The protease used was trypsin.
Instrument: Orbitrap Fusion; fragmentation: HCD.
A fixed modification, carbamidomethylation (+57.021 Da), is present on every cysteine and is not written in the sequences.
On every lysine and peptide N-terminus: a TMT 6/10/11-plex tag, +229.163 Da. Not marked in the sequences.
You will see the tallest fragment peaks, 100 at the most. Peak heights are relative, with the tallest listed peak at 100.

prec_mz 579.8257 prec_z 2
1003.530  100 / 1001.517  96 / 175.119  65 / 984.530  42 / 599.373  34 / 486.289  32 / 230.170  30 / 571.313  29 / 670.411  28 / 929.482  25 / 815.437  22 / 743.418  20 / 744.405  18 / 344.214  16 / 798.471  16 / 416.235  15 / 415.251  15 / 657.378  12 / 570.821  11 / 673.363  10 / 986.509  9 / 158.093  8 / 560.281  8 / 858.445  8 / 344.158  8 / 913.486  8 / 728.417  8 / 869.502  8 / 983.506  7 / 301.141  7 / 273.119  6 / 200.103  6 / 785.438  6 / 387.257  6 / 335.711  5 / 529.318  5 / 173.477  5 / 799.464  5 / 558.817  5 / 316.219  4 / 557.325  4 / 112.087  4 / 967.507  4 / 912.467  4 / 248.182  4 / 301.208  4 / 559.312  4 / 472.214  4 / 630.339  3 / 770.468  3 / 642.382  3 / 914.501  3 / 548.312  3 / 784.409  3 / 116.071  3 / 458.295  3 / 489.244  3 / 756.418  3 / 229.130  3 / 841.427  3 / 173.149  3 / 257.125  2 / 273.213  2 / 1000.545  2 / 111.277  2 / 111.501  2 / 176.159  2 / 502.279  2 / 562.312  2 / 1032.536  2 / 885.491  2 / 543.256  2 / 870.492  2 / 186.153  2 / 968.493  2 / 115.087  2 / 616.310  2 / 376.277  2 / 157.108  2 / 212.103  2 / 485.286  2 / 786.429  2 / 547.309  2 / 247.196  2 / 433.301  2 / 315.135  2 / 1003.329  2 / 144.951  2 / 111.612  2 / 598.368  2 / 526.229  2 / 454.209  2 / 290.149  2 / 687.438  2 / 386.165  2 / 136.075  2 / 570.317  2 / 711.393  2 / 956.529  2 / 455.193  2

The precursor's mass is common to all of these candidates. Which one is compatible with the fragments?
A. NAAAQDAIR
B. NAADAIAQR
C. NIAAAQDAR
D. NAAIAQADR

Choice D (NAAIAQADR). Matches among the b and y ions: 9 for A, 9 for B, 10 for C and 15 for D.

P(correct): 99%
Fragment matches: 175.119 (y1); 290.149 (y2); 489.244 (y4); 560.281 (y5); 673.363 (y6); 744.405 (y7); 815.437 (y8); 344.214 (b1); 415.251 (b2); 486.289 (b3); 599.373 (b4); 670.411 (b5); 798.471 (b6); 869.502 (b7); 984.530 (b8); 157.108 (y1-H2O); 158.093 (y1-NH3); 273.119 (y2-NH3); 344.158 (y3-NH3); 472.214 (y4-NH3); 543.256 (y5-NH3); 967.507 (b8-NH3); 316.219 (a1); 387.257 (a2); 458.295 (a3); 570.821 (prec-H2O 2+); 571.313 (prec-NH3 2+); 200.103 (AQ internal); 386.165 (AQAD internal); 112.087 (imm(R-NH3)); 230.170 (intact tag)